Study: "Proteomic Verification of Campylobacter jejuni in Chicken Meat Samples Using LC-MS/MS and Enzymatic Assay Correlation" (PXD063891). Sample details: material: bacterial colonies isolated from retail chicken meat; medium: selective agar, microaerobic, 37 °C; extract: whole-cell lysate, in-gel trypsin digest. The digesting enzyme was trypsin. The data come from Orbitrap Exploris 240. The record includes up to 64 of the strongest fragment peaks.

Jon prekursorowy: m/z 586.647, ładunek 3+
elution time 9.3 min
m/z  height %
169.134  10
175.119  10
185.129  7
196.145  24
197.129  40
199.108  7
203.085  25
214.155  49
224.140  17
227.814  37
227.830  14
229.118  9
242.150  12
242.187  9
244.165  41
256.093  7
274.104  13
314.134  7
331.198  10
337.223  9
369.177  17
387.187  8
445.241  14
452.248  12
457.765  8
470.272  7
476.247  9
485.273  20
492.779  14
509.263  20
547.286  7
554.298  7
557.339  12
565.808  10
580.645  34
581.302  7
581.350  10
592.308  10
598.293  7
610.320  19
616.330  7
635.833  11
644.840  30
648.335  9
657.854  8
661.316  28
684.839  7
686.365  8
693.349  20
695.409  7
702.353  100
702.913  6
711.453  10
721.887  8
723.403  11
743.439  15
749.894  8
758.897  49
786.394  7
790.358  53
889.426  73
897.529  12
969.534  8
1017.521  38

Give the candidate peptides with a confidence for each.
- QIIDGTIKVESENSPK (prob. 99%)

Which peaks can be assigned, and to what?
244.165	y(2)
331.198	y(3)
445.241	y(4)
661.316	y(6)
790.358	y(7)
889.426	y(8)
1017.521	y(9)
509.263	y(9)++
565.808	y(10)++
616.330	y(11)++
644.840	y(12)++
702.353	y(13)++
758.897	y(14)++
242.150	b(2)
635.833	y(12)-H2O++
693.349	y(13)-H2O++
749.894	y(14)-H2O++
224.140	b(2)-H2O
337.223	b(3)-H2O
452.248	b(4)-H2O
610.320	b(6)-H2O
723.403	b(7)-H2O
214.155	a(2)
580.645	precursor-H2O+++
229.118	ID internal
242.187	IK internal
256.093	DGT-H2O internal
274.104	DGT internal
387.187	IDGT internal

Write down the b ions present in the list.
b2.

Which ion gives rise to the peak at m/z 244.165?
The ion at m/z 244.165 is y(2), corresponding to the last 2 residues (PK), charge 1+.

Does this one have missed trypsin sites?
1 missed, following K8.